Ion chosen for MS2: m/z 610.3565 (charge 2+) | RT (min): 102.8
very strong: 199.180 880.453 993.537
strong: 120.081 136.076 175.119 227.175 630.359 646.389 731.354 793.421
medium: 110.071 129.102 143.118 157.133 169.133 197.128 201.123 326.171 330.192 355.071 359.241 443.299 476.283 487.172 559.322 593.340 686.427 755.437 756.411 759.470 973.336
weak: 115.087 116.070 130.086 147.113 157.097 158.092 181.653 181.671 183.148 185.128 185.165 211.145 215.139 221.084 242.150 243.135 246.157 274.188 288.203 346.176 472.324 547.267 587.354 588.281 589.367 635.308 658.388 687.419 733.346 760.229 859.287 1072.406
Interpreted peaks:
  175.12 y1 +R
  246.16 y2 +A
  359.24 y3 +L
  559.32 y5 +AE
  630.36 y6 +A
  793.42 y7 +Y
  880.45 y8 +S
  993.54 y9 +L
  227.18 b2 +LL
  158.09 y1-NH3
  199.18 a2
  157.13 int. LA-CO
  185.13 int. LA
  201.12 int. LS
  215.14 int. EL-CO
  243.14 int. EL
  136.08 imm Y
Best hit: LLLSYAAELAR
ID confidence: firm
Alternative assignments: none
PTMs: none
Molecular formula: C56H94N14O16
Theoretical neutral mass: 1218.6972 Da
Mass error: +1.0 ppm
Order not fixed by the main ion series: A7-E8

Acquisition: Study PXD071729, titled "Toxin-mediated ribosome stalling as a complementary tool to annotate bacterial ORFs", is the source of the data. The sample under study is from Mycobacterium tuberculosis H37Rv. The digesting enzyme was trypsin. Spectra were acquired on Orbitrap Eclipse.